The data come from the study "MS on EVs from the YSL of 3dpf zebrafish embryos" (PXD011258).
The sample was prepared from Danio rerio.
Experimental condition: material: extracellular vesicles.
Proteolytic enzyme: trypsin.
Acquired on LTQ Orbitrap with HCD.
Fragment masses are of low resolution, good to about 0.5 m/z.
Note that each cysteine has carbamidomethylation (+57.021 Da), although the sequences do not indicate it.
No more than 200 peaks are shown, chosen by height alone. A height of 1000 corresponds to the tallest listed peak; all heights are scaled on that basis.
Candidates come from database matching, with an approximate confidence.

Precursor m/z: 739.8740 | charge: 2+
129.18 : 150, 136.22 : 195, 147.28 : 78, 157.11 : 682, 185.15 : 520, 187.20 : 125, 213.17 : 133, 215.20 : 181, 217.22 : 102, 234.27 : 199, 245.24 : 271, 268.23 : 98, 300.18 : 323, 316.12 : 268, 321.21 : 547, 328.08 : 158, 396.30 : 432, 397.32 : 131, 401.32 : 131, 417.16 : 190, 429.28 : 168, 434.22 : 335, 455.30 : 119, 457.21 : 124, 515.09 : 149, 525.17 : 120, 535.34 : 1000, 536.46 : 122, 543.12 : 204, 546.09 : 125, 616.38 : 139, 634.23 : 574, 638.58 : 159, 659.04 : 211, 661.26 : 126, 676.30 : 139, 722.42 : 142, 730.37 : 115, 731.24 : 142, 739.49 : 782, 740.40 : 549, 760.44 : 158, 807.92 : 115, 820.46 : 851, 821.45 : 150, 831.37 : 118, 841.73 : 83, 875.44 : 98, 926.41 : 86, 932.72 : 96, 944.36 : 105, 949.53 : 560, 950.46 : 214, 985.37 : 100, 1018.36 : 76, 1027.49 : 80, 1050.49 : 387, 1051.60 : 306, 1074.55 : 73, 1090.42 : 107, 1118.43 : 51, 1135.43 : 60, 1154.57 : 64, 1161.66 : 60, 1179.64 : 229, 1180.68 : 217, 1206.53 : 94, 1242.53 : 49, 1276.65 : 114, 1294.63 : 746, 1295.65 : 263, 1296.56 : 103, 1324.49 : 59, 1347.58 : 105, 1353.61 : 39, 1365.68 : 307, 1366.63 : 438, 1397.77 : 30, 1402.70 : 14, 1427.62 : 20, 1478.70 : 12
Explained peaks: 147.28 (y1 +K); 234.27 (y2 +S); 321.21 (y3 +S); 434.22 (y4 +I); 535.34 (y5 +T); 634.23 (y6 +V); 820.46 (y7 +W); 949.53 (y8 +E); 1050.49 (y9 +T); 1179.64 (y10 +E); 1294.63 (y11 +D); 1365.68 (y12 +A); 185.15 (b2 +IA); 300.18 (b3 +D); 429.28 (b4 +E); 944.36 (b8); 129.18 (y1-H2O); 217.22 (y2-NH3); 417.16 (y4-NH3); 616.38 (y6-H2O); 1161.66 (y10-H2O); 1276.65 (y11-H2O); 926.41 (b8-H2O); 1027.49 (b9-H2O); 157.11 (a2); 536.46 (y5 M+1); 821.45 (y7 M+1); 950.46 (y8 M+1); 1051.60 (y9 M+1); 1295.65 (y11 M+1)
Leading candidate: IADETEWVTISSK
How sure: 0.99
Formula: C65H103N15O24
Monoisotopic mass: 1477.7300 Da
Precursor mass error: +2.3 ppm
Cleavages seen: 12 of 12
Protein: Titin isoform X1 (ttn.2, A0AC58GHF7)
Taxon: Danio rerio